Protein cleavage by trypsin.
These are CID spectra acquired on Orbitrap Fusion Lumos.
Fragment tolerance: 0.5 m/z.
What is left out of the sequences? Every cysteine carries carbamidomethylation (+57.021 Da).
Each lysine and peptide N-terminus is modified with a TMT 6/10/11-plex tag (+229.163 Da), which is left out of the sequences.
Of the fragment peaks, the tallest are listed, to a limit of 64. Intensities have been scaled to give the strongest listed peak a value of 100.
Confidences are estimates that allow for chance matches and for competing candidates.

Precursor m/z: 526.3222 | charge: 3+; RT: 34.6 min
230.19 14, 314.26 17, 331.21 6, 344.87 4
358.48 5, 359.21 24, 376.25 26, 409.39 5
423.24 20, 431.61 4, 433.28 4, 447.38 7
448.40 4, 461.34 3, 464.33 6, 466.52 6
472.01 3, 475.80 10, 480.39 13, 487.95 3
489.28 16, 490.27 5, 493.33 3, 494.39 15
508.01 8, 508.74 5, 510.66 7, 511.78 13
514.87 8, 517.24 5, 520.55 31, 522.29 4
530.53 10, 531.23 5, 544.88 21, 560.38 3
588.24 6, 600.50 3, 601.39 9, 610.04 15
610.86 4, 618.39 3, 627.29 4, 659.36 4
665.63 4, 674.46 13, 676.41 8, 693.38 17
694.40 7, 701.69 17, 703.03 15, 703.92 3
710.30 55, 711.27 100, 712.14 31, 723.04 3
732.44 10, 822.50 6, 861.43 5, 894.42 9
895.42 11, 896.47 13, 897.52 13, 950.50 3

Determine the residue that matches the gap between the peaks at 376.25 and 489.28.
Subtraction gives 113.03, which matches the residue mass of leucine or isoleucine (L/I) (113.08).

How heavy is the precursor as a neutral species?
1575.945 Da, i.e. (m/z − 1.00728) × 3.

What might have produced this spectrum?
#1 EKENELK - very high, 98%

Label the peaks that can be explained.
331.21 a1; 376.25 y1; 423.24 b3^2; 480.39 b4^2; 489.28 y2; 490.27 y2 iso1; 520.55 prec-18^3; 544.88 b5^2; 610.04 y6^2; 618.39 y3; 732.44 y4; 861.43 y5

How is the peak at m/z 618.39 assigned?
The peak at m/z 618.39 comes from y3, that is, the last 3 residues (ELK), charge 1+.

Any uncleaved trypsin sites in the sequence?
1 left uncut: after K2.

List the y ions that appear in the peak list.
y1, y2, y3, y4, y5 and y6.

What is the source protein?
Kinectin (KTN1, Q86UP2), residues 937 to 943; number of other genes with the same peptide: 1.